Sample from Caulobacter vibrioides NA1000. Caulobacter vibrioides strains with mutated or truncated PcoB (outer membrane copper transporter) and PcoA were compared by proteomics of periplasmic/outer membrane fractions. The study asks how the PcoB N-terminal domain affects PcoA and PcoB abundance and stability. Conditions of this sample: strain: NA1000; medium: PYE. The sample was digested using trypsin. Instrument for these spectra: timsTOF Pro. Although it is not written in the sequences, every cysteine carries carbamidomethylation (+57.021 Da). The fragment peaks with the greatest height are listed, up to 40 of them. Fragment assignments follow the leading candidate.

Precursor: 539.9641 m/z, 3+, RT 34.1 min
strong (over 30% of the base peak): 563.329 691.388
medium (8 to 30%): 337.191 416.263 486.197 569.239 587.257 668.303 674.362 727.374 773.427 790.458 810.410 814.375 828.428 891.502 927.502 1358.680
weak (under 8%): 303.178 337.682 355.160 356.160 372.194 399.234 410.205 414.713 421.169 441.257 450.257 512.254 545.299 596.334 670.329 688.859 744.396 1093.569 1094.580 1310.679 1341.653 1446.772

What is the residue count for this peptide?
The peptide has 14 residues.

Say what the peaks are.
y2 = 303.178; y5-17(2+) = 337.682; internal PGEA = 355.160; y3-17 = 399.234; b8(2+) = 414.713; y3 = 416.263; internal PGEAM = 486.197; y4 = 563.329; b6 = 596.334; y5-17 = 674.362; y12(2+) = 688.859; y5 = 691.388; b7 = 727.374; y13-17(2+) = 744.396; y6-17 = 773.427; y6 = 790.458; b8-18 = 810.410; b8 = 828.428; y7 = 891.502; b9 = 927.502; y9 = 1093.569; y9 iso1 = 1094.580; y12-18 = 1358.680

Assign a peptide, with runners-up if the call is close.
LKPGEAMTVQFIQR [high]

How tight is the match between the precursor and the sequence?
With a calculated m/z of 539.9642, the error comes to -0.2 ppm.

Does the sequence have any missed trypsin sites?
None.

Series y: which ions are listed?
y2, y3, y4, y5, y6, y7, y9 and y12.

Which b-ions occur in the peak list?
b6, b7, b8 and b9.